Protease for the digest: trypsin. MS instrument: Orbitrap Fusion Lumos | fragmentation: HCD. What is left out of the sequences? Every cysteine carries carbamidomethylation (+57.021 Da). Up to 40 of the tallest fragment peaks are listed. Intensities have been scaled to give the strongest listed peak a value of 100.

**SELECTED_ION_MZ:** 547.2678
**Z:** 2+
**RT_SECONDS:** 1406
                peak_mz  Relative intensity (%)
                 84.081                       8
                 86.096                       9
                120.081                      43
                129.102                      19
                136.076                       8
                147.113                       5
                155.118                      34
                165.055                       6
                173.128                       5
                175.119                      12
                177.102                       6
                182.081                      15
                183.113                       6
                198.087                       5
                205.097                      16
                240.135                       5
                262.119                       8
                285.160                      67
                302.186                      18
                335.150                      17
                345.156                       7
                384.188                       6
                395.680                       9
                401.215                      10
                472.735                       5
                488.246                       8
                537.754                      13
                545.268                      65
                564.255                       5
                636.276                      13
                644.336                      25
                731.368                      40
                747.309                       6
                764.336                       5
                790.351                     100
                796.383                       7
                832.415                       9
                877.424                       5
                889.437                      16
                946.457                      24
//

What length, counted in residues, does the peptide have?
It contains 11 residues.

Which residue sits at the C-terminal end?
The residue is arginine (R).

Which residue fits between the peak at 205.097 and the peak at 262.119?
They sit 57.022 apart, and that matches glycine (G) (residue mass 57.021).

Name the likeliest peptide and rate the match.
1. FGGTSVGSPER	0.99

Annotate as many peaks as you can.
120.081 → F immonium
175.119 → y1
177.102 → a2
205.097 → b2
262.119 → b3
345.156 → b4-H2O
384.188 → y3-NH3
401.215 → y3
488.246 → y4
545.268 → y5
644.336 → y6
731.368 → y7
832.415 → y8
889.437 → y9
946.457 → y10

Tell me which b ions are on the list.
b2 and b3.

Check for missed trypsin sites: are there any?
No, none.

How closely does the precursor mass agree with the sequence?
Taking 547.2673 as the calculated m/z, the error equals +1.0 ppm.